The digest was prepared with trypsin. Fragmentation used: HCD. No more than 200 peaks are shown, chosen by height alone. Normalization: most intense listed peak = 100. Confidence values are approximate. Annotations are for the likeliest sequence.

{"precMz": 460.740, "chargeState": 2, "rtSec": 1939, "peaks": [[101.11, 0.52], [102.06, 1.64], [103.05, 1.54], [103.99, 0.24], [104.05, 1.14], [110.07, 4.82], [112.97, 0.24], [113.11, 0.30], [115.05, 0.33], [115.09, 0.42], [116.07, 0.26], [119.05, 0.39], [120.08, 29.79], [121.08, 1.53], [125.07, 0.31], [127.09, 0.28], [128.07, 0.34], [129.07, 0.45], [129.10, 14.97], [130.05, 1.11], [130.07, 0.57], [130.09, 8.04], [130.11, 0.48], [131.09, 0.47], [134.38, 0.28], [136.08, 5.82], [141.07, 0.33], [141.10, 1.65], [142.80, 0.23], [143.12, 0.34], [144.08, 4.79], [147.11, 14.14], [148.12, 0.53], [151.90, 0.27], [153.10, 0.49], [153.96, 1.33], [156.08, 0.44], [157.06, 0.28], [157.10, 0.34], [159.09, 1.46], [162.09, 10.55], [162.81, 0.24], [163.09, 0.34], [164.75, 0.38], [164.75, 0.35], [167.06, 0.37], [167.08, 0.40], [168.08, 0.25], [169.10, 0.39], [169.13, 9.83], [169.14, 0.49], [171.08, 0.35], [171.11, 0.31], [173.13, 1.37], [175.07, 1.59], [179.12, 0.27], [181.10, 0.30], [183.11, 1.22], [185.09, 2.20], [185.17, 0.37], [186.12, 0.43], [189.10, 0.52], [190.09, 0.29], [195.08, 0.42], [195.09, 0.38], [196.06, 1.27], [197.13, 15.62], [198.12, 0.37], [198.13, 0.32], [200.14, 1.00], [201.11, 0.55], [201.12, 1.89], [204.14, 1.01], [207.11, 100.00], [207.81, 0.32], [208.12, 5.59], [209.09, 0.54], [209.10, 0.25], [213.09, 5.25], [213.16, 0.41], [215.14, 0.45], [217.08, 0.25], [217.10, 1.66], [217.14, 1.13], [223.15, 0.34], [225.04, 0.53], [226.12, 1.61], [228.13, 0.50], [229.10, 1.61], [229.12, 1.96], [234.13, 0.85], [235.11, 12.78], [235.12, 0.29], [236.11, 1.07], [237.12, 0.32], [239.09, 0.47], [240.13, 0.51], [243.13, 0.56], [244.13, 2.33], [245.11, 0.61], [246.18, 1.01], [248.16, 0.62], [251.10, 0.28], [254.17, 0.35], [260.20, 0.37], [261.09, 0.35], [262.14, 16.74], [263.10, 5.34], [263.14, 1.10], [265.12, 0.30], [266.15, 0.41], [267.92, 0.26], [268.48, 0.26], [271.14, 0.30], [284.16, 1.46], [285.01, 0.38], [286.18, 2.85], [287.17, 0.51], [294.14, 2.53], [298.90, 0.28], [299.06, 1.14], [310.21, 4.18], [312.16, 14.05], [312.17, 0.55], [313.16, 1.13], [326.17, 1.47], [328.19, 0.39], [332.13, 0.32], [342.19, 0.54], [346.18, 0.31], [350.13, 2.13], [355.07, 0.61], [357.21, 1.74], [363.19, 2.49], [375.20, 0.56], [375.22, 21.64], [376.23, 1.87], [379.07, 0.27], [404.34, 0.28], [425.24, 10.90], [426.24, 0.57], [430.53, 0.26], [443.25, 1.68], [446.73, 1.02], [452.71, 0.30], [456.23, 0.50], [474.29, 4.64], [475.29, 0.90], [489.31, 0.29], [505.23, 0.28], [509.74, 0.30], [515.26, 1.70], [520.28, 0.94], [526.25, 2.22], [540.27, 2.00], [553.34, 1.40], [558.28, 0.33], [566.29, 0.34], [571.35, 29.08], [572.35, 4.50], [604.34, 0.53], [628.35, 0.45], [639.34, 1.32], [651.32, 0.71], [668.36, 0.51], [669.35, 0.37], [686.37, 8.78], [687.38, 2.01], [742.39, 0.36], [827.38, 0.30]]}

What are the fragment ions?
- imm K, 101.11
- imm F, 120.08
- imm F isotope, 121.08
- y(1)-H2O, 129.10
- y(1)-NH3, 130.09
- y(1)-NH3 isotope, 131.09
- y(1), 147.11
- y(1) isotope, 148.12
- internal PV-CO, 169.13
- internal DP-CO, 185.09
- internal VL-CO, 185.17
- internal PV, 197.13
- internal PV isotope, 198.13
- internal LD-CO, 201.12
- a(2), 207.11
- a(2) isotope, 208.12
- internal DP, 213.09
- internal VL, 213.16
- b(2)-H2O, 217.10
- internal LD, 229.12
- b(2), 235.11
- b(2) isotope, 236.11
- y(2)-H2O, 244.13
- y(2)-NH3, 245.11
- y(2), 262.14
- internal FD, 263.10
- y(2) isotope, 263.14
- y(5)^2+, 286.18
- internal PVL, 310.21
- internal DPV, 312.16
- internal DPV isotope, 313.16
- internal VLD, 328.19
- b(3)-H2O, 332.13
- b(3), 350.13
- y(3)-H2O, 357.21
- y(3), 375.22
- y(3) isotope, 376.23
- internal DPVL, 425.24
- internal DPVL isotope, 426.24
- y(4), 474.29
- y(4) isotope, 475.29
- y(5)-H2O, 553.34
- y(5), 571.35
- y(5) isotope, 572.35
- y(6)-H2O, 668.36
- y(6), 686.37
- y(6) isotope, 687.38

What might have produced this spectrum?
SFDPVLDK
P(correct): 99%

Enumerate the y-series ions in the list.
y1, y2, y3, y4, y5 and y6.

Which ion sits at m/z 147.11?
What appears at m/z 147.11 is y(1), namely the last residue (K), charge 1+.

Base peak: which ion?
m/z 207.11 is assigned as a(2), that is, the first 2 residues (SF), charge 1+, minus CO.

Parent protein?
Ubiquinone biosynthesis O-methyltransferase, mitochondrial (Coq3, Q8BMS4), residues 190 to 197.